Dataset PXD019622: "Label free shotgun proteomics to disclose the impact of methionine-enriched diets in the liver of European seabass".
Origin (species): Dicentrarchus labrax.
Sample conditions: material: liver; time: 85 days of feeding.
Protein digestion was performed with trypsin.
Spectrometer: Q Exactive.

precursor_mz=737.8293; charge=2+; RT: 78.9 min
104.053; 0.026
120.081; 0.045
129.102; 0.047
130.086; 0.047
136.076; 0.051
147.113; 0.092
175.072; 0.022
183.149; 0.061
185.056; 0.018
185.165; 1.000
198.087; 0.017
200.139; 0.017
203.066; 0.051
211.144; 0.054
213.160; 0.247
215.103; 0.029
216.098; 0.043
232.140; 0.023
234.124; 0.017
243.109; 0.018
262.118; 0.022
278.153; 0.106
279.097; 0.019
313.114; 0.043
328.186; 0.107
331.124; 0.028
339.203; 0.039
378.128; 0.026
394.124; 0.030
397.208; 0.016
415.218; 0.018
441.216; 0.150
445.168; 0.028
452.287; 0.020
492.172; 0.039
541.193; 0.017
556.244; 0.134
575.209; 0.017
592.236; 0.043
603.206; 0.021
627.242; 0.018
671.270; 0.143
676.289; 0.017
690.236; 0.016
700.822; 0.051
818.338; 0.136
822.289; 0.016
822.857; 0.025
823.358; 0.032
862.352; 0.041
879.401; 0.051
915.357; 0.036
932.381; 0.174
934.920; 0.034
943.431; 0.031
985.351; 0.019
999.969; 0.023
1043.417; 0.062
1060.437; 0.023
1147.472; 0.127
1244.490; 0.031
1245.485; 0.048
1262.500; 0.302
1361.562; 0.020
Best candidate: LVDSQNFDDYMK - 99%
Modifications: none
Theoretical neutral mass: 1473.6446 Da
Error: -0.4 ppm
Share of listed intensity explained: 85%
Bonds covered: 11 of 11
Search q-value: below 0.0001
Species: Dicentrarchus labrax
Measured neutral mass: 1473.644 Da
Peaks accounted for: 104.053 = imm M, 120.081 = imm F, 129.102 = y1-H2O, 130.086 = y1-NH3, 136.076 = imm Y, 147.113 = y1, 175.072 = int(DS-CO), 185.056 = int(DS-H2O), 185.165 = a2, 198.087 = int(SQ-H2O), 203.066 = int(DS), 213.160 = b2, 215.103 = int(VD), 216.098 = int(SQ), 234.124 = int(NF-CO), 243.109 = int(QN), 262.118 = int(NF), 278.153 = y2, 279.097 = int(DY), 313.114 = int(DSQ-H2O), 328.186 = b3, 331.124 = int(DSQ), 378.128 = int(FDD), 394.124 = int(DDY), 397.208 = b4-H2O, 415.218 = b4, 441.216 = y3, 445.168 = int(DSQN), 492.172 = int(NFDD), 541.193 = int(FDDY), 556.244 = y4, 671.270 = y5, 818.338 = y6, 915.357 = y7-NH3, 932.381 = y7, 1043.417 = y8-NH3, 1060.437 = y8, 1147.472 = y9, 1244.490 = y10-H2O, 1245.485 = y10-H2O M+1, 1262.500 = y10, 1361.562 = y11